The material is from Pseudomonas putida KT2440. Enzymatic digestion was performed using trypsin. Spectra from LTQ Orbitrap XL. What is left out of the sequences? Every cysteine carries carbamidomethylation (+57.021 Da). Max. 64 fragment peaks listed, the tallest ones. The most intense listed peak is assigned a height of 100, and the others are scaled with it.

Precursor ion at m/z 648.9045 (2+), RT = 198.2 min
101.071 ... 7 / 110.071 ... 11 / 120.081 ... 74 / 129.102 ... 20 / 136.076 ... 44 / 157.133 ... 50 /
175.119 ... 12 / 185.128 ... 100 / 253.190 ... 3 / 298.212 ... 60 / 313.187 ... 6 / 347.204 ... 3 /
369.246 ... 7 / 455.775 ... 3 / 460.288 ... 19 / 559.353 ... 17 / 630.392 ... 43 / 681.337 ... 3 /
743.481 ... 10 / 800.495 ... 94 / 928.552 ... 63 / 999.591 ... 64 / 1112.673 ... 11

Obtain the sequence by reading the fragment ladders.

The precursor ion at m/z 648.9045 carries charge 2+, so its neutral mass is 1295.794 Da.

Stepping through the y ions from the C-terminus, beginning from water plus a proton (19.018):
y1 175.119: +156.101 = R
y3 347.204: +172.085 = a gap that fits A + T (order open)
y4 460.288: +113.084 = L/I
y5 559.353: +99.065 = V
y6 630.392: +71.039 = A
y7 743.481: +113.089 = L/I
y8 800.495: +57.014 = G
y9 928.552: +128.057 = Q
y10 999.591: +71.039 = A
y11 1112.673: +113.082 = L/I
Last y -> MH+ (whole peptide): 184.13 = a gap that fits A + L/I (order open)

b series, N-terminal end first, starting from the mass of a proton (1.007):
b2 185.128: +184.121 = a gap that fits A + L/I (order open)
b3 298.212: +113.084 = L/I
b4 369.246: +71.034 = A

That gives {184.121}LAQGLAVL{172.085}R; these steps do not settle the rest. L stands for leucine or isoleucine, which have the same mass.

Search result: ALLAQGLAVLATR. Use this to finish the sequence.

- AL: calculated 184.121, observed 184.121
- AT: calculated 172.085, observed 172.085
Whole peptide: calculated 1295.793 Da, measured 1295.794.

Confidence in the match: 0.99
Assigned peaks: 185.128 = b2, 800.495 = y8, 999.591 = y10, 928.552 = y9, 298.212 = b3, 157.133 = a2, 630.392 = y6, 460.288 = y4, 559.353 = y5, 175.119 = y1, 1112.673 = y11, 743.481 = y7, 369.246 = b4, 101.071 = Q immonium, 313.187 = int(LAQ), 347.204 = y3, 455.775 = y9-H2O^2